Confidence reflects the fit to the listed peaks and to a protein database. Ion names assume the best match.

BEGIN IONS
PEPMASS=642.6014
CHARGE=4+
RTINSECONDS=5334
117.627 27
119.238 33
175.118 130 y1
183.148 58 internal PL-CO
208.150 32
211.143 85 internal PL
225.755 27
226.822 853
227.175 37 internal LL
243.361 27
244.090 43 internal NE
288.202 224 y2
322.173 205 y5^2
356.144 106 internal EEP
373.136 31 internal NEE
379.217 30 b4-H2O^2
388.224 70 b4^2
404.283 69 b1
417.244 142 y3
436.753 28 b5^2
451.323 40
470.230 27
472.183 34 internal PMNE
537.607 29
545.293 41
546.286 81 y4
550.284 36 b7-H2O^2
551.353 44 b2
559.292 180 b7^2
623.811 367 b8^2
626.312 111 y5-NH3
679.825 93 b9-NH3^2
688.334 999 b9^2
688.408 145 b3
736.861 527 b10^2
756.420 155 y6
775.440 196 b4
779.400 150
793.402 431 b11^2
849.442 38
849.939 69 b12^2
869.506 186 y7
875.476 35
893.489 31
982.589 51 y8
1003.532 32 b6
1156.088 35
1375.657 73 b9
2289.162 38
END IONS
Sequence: [TMTpro]-VFHSPMNEEPLLLIPEELR
Chance of being right: 99%
Mods: a TMTpro tag on the N-terminus | Monoisotopic mass: 2566.3790 Da | Mass error: -1.0 ppm | Intensity explained: 78% | Bonds covered: 18 of 18 | From protein: Serine protein kinase (prkA, Q6MR70) | Organism: Bdellovibrio bacteriovorus | Neutral mass: 2566.376 Da | Order not fixed by the main ion series: none

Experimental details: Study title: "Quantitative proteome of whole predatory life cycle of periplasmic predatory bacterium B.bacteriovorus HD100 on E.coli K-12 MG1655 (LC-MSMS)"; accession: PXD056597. Source organism: Bdellovibrio bacteriovorus HD100. Experimental condition: strain: HD100 and K-12 MG1655; material: cell pellet; genotype: wild type; medium: Ca/HEPES buffer. Digestion: trypsin. Mass spectrometer used: Orbitrap Fusion Lumos.